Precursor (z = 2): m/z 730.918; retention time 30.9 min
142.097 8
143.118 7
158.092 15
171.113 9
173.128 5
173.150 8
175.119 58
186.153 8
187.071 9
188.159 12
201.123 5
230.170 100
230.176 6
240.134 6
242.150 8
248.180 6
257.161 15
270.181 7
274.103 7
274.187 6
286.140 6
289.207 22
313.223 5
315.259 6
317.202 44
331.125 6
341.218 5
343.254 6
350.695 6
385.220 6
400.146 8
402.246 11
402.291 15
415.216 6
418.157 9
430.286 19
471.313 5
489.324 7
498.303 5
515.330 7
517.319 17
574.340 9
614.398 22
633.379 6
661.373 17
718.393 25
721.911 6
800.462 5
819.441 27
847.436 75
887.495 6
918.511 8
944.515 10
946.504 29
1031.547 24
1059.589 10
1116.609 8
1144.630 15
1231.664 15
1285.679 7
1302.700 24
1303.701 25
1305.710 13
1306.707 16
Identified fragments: 175.119 = y1, 274.187 = y2, 402.246 = y4, 515.330 = y5, 614.398 = y6, 800.462 = y8, 887.495 = y9, 944.515 = y10, 1031.547 = y11, 1144.630 = y12, 317.202 = b1, 430.286 = b2, 517.319 = b3, 574.340 = b4, 661.373 = b5, 718.393 = b6, 847.436 = b7, 946.504 = b8, 1059.589 = b9, 1116.609 = b10, 158.092 = y1-NH3, 257.161 = y2-NH3, 385.220 = y4-NH3, 498.303 = y5-NH3, 289.207 = a1, 402.291 = a2, 489.324 = a3, 633.379 = a5, 819.441 = a7, 918.511 = a8, 721.911 = precursor-H2O++, 143.118 = internal LG-CO, 171.113 = internal LG, 173.128 = internal LS-CO, 187.071 = internal GE, 201.123 = internal LS, 242.150 = internal LGA, 270.181 = internal VLG, 274.103 = internal SGE, 286.140 = internal GEV, 331.125 = internal GSGE, 341.218 = internal VLGA, 230.170 = tag ion
ID: [TMT6plex]-SLSGSGEVLGAVR (very high)
Mods: a TMT 6/10/11-plex tag on the N-terminus
Elemental formula: C59[13C]4H110N17[15N]O21
Bond coverage: 12 of 12
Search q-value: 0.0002
Measured neutral mass: 1459.821 Da

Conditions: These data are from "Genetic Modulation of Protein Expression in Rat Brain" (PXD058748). In terms of species, the sample is from Rattus norvegicus. Sample conditions: material: whole brain. Proteolysis: trypsin. MS/MS on Orbitrap Fusion, fragmentation by HCD.